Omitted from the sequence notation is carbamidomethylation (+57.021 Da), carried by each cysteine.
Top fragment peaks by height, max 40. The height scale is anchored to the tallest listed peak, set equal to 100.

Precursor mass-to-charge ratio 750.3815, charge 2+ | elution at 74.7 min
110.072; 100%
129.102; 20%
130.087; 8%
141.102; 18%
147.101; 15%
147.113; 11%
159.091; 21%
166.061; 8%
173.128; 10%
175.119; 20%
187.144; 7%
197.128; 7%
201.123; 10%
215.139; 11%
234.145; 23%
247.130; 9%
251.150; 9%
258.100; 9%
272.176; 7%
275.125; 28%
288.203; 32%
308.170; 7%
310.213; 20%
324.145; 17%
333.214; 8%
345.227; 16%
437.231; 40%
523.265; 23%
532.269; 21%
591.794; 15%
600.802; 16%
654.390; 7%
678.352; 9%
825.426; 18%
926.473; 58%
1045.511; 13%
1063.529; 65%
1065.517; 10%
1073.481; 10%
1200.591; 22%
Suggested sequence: IWHHTFFNELR (prob. 99%)
Modifications: none; Chemical formula: C72H98N20O16; Monoisotopic mass: 1498.7470 Da; Precursor error: +1.0 ppm; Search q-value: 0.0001; Source protein: Actin (P53498); Residues: 87-97; Protein's organism: Chlamydomonas reinhardtii; Order not fixed by the main ion series: I1-W2, F7-E9
Labelled peaks: {"Imm-H": 110.07, "Imm-W": 159.09, "y1": 175.12, "internal HH-CO": 247.13, "a2": 272.18, "internal HH": 275.13, "y2": 288.20, "internal WH": 324.15, "b3": 437.23, "y8-H2O 2+": 523.27, "y8 2+": 532.27, "y9-H2O 2+": 591.79, "y9 2+": 600.80, "y5": 678.35, "y6": 825.43, "y7": 926.47, "y8": 1063.53, "y9": 1200.59}

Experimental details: The origin of the sample is Chlamydomonas reinhardtii. Recorded for this sample: strain: 21gr (CC-1690, mt+); genotype: wild type; material: cilia. The enzyme used for digestion was trypsin. Precursors were fragmented using HCD; instrument: Q Exactive HF.